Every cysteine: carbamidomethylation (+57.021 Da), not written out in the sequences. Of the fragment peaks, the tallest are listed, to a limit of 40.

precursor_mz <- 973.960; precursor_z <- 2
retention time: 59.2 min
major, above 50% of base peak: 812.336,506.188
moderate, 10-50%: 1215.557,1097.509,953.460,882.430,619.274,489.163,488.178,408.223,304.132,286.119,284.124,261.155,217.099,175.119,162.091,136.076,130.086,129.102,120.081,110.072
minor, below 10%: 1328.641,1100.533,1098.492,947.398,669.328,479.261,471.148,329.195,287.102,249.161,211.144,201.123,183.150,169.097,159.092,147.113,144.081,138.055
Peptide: (ac)-FNSDLIDFASTSQAFNK
Assignment confidence: near certain, 99%
Runners-up: none found
Modified residues: acetylation on the N-terminus
Formula: C87H127N21O30
Bonds covered: 11 of 16
Fragment assignments: 147.11 [y1] | 261.16 [y2] | 408.22 [y3] | 479.26 [y4] | 882.43 [y8] | 953.46 [y9] | 1100.53 [y10] | 1215.56 [y11] | 1328.64 [y12] | 304.13 [b2] | 506.19 [b4] | 619.27 [b5] | 129.10 [y1-H2O] | 130.09 [y1-NH3] | 286.12 [b2-H2O] | 287.10 [b2-NH3] | 488.18 [b4-H2O] | 489.16 [b4-NH3] | 162.09 [a1] | 120.08 [imm F]

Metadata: The sample analysed here came from Homo sapiens. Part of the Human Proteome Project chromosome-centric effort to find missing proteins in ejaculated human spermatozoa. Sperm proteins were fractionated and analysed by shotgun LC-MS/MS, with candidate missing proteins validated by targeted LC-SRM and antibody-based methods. Sample details: material: ejaculated spermatozoa. Cleaved with trypsin. Ion dissociation was performed by HCD.